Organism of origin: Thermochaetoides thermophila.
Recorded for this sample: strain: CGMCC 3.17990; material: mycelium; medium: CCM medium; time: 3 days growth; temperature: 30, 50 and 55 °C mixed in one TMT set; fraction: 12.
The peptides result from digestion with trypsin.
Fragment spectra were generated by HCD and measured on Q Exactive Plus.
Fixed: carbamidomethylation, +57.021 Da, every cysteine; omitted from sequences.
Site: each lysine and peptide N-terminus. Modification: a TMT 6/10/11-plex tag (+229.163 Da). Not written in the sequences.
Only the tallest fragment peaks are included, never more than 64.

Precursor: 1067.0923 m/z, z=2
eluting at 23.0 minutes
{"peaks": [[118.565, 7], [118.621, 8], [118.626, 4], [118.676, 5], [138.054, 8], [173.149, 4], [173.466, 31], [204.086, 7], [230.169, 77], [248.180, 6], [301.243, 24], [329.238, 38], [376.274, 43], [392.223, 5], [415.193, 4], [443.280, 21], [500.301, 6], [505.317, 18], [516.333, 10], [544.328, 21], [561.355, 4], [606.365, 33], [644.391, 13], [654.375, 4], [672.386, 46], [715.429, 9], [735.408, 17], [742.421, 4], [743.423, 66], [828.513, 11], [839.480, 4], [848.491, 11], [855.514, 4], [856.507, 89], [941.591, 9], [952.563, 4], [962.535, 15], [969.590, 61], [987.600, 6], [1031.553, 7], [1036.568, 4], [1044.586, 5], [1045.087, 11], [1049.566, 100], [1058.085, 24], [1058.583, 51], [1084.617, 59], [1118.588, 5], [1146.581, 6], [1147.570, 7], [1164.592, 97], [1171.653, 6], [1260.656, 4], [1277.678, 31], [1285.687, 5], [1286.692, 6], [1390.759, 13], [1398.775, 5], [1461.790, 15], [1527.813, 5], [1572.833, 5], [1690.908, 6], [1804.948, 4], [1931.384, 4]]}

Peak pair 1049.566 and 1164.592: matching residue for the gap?
With a residue mass of 115.027, asparagine (N) with deamidation matches the gap of 115.026.

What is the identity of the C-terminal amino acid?
Lysine [K].

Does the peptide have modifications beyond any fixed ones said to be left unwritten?
Yes. On the peptide: deamidation on N8.

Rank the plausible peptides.
  VNTQALIN[+0.9840]SNLETEK (99%)

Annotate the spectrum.
y1	376.274
y2	505.317
y3	606.365
y4	735.408
y5	848.491
y6	962.535
y7	1049.566
y8	1164.592
y9	1277.678
y10	1390.759
y11	1461.790
y13	1690.908
y14	1804.948
b1	329.238
b2	443.280
b3	544.328
b4	672.386
b5	743.423
b6	856.507
b7	969.590
b8	1084.617
b9	1171.653
b10	1285.687
b11	1398.775
b12	1527.813
y7-H2O	1031.553
y8-H2O	1146.581
y8-NH3	1147.570
y9-NH3	1260.656
y12-NH3	1572.833
b4-H2O	654.375
b6-NH3	839.480
b7-NH3	952.563
a1	301.243
a3	516.333
a4	644.391
a5	715.429
a6	828.513
a7	941.591
p-H2O++	1058.085
p-NH3++	1058.583
internal NTQA	415.193
intact tag	230.169
b10 M+1	1286.692